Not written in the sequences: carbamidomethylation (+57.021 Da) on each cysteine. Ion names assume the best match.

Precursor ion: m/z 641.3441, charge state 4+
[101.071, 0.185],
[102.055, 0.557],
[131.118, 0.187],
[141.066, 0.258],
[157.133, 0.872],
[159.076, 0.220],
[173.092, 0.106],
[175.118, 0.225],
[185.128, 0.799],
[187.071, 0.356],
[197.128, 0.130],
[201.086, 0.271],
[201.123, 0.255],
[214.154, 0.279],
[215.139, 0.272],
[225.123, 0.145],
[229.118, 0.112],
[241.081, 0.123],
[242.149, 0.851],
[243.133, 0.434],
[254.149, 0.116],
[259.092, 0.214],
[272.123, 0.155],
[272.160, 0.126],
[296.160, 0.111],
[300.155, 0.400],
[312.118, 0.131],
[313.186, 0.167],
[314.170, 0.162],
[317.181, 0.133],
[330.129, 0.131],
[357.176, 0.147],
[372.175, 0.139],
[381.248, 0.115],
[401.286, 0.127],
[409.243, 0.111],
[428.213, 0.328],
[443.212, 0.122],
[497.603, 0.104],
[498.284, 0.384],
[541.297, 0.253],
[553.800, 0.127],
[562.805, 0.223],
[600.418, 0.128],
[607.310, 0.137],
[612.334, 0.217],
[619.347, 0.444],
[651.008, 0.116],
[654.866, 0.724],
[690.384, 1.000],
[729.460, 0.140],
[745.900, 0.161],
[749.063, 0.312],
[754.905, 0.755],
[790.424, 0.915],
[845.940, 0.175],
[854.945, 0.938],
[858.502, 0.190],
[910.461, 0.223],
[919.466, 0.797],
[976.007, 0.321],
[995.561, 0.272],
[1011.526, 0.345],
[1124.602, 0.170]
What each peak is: 101.071 = imm(Q), 102.055 = imm(E), 157.133 = internal-LA-CO, 159.076 = a2, 173.092 = internal-EA-CO, 175.118 = y1, 185.128 = internal-LA, 187.071 = b2, 201.086 = internal-EA, 201.123 = internal-DI-CO, 214.154 = internal-IQ-CO, 215.139 = internal-LE-CO, 225.123 = internal-LE-H2O, 229.118 = internal-DI, 241.081 = internal-EE-H2O, 242.149 = internal-IQ, 243.133 = internal-LE, 259.092 = internal-EE, 272.123 = internal-AEA, 272.160 = a3, 296.160 = internal-ALE-H2O, 300.155 = b3, 312.118 = internal-EEA-H2O, 313.186 = internal-QLA, 314.170 = internal-ALE, 330.129 = internal-EEA, 357.176 = internal-DIQ, 372.175 = internal-LEE, 401.286 = y3, 428.213 = b4, 443.212 = internal-ALEE, 498.284 = y8(2+), 541.297 = b5, 553.800 = y9-H2O(2+), 562.805 = y9(2+), 600.418 = y5, 612.334 = b6, 619.347 = y10(2+), 651.008 = y17(3+), 654.866 = y11(2+), 690.384 = y12(2+), 729.460 = y6, 745.900 = y13-H2O(2+), 754.905 = y13(2+), 790.424 = y14(2+), 845.940 = y15-H2O(2+), 854.945 = y15(2+), 858.502 = y7, 910.461 = y16-H2O(2+), 919.466 = y16(2+), 976.007 = y17(2+), 995.561 = y8, 1011.526 = y18(2+), 1124.602 = y9
Match: ADIQLALEEAEAALEHEEAKILR [confident, 99%]
Modifications: none; Formula: C111H184N30O39; Theoretical neutral mass: 2561.3337 Da; Mass error: +5.3 ppm; Protein match: Myosin-3 (MYH3, P11055); Protein positions: 1539-1561

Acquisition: Organism of origin: Homo sapiens. Proteins were cut into peptides with trypsin. Peptides were fragmented with HCD.